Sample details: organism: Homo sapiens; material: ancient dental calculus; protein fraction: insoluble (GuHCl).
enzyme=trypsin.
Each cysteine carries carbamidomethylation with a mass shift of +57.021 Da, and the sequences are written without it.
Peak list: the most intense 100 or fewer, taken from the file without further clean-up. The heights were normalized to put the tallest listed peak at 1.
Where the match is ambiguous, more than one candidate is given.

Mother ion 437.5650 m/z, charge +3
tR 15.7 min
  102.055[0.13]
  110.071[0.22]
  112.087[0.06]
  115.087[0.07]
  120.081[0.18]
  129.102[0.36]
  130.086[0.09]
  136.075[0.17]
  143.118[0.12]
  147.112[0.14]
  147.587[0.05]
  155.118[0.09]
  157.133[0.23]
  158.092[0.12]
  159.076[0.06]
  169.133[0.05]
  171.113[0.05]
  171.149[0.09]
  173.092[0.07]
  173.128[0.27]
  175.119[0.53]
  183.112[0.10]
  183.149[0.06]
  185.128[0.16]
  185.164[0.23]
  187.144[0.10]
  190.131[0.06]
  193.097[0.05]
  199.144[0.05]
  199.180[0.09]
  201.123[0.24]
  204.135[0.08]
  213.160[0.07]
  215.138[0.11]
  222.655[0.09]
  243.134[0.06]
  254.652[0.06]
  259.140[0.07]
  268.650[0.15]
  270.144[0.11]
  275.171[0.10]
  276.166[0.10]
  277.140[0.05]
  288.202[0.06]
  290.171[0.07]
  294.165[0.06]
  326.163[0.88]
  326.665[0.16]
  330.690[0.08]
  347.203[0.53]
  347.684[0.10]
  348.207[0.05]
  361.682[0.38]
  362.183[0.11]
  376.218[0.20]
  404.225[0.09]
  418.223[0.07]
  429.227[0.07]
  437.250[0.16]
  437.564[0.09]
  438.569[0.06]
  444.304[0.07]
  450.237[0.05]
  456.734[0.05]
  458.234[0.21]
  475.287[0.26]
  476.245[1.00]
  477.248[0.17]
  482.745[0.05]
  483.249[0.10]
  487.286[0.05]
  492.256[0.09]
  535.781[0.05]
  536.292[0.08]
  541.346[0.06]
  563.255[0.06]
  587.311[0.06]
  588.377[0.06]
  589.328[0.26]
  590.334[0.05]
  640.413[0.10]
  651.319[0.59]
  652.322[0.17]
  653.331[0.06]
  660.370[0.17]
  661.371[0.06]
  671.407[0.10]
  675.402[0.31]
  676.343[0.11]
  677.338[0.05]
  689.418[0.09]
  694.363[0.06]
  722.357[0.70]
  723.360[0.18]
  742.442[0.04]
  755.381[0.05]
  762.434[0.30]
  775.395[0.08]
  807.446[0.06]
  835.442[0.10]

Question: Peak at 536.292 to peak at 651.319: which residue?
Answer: A residue mass of 115.027, that of aspartate (D), matches the observed gap of 115.027.

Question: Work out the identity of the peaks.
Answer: 175.119 (y1 +R), 276.166 (y2 +T), 347.203 (y3 +A), 476.245 (y4 +Q[+0.9840]), 589.328 (y5 +L), 660.370 (y6 +A), 330.690 (y6++), 775.395 (y7 +D), 587.311 (y10++ +RIE), 294.165 (b2 +HR), 147.587 (b2++), 536.292 (b4 +IE), 268.650 (b4++), 651.319 (b5 +D), 326.163 (b5++), 722.357 (b6 +A), 361.682 (b6++), 835.442 (b7 +L), 418.223 (b7++), 482.745 (b8++ +Q[+0.9840]), 158.092 (y1-NH3), 259.140 (y2-NH3), 458.234 (y4-H2O), 277.140 (b2-NH3), 694.363 (a6), 807.446 (a7), 437.564 (prec+++), 157.133 (int(AL-CO)), 173.092 (int(AT)), 185.128 (int(AL)), 215.138 (int(IE-CO)), 243.134 (int(IE)), 102.055 (imm. E), 110.071 (imm. H), 112.087 (imm. R-NH3), 326.665 (b5++ isotope), 348.207 (y3 isotope), 362.183 (b6++ isotope), 477.248 (y4 isotope), 590.334 (y5 isotope), 652.322 (b5 isotope), 653.331 (b5 2nd isotope), 661.371 (y6 isotope), 723.360 (b6 isotope)

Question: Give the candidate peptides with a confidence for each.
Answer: HRIEDALQ[+0.9840]ATR
Confidence: 0.99

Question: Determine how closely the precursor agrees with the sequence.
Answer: The deviation from the calculated m/z of 437.5652 is -0.5 ppm.

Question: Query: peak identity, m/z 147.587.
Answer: The signal at m/z 147.587 corresponds to b2++, namely the first 2 residues (HR), charge 2+.